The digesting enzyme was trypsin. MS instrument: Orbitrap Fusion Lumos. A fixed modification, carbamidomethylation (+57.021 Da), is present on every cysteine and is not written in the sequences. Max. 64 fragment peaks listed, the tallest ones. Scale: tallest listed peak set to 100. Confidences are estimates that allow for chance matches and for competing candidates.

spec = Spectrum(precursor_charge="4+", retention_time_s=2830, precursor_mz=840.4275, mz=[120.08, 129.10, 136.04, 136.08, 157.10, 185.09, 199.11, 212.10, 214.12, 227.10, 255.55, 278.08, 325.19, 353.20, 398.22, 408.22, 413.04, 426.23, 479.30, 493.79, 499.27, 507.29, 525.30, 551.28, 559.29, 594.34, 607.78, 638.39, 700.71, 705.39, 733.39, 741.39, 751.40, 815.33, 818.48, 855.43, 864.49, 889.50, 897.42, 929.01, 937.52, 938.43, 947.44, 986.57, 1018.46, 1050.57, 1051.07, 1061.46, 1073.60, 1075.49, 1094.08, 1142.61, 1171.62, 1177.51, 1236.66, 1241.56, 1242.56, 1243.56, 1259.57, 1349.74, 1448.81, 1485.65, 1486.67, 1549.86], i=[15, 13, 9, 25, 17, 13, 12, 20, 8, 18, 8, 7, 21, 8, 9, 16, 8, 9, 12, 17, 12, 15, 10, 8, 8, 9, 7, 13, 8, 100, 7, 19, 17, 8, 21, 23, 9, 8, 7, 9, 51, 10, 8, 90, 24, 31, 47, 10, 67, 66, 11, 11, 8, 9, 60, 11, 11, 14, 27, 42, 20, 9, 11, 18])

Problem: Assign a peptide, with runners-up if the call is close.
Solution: FLHTLENM[Dioxidation]GPSPEPNLTVLYSPALPEGFKK (fairly confident)

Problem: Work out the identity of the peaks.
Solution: immonium F at 120.08 | y1-H2O at 129.10 | immonium Y at 136.08 | int PS-CO at 157.10 | int PS at 185.09 | int PE-CO at 199.11 | int PN at 212.10 | int PE at 227.10 | int NM[Dioxidation] at 278.08 | int PNL at 325.19 | y6 2+ at 353.20 | b3 at 398.22 | int PNLT at 426.23 | y4 at 479.30 | y9 2+ at 493.79 | b4 at 499.27 | int PNLTV at 525.30 | int PEPNL at 551.28 | int PEGFK at 559.29 | b5-H2O at 594.34 | int PNLTVL at 638.39 | y19 3+ at 700.71 | y6 at 705.39 | b6 at 741.39 | y7 at 818.48 | b7 at 855.43 | y17-NH3 2+ at 929.01 | y17 2+ at 937.52 | b17-NH3 2+ at 947.44 | y9 at 986.57 | b8 at 1018.46 | y19 2+ at 1050.57 | y19 2+ isotope at 1051.07 | y10 at 1073.60 | b9 at 1075.49 | y20 2+ at 1094.08 | y21 2+ at 1142.61 | y11 at 1236.66 | b11-H2O at 1241.56 | b11-H2O isotope at 1242.56 | b11-H2O 2nd isotope at 1243.56 | b11 at 1259.57 | y12 at 1349.74 | y13 at 1448.81 | b13 at 1485.65 | b13 isotope at 1486.67 | y14 at 1549.86

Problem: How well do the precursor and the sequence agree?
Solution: m/z calculated: 840.4312. Resulting error: -4.3 ppm.

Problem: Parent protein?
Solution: Formate acetyltransferase (pflB, A0A2G8I7X0), residues 349 to 378; the same sequence is also encoded elsewhere (other genes: 2).

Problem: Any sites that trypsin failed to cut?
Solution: Missed sites: 1, after K29.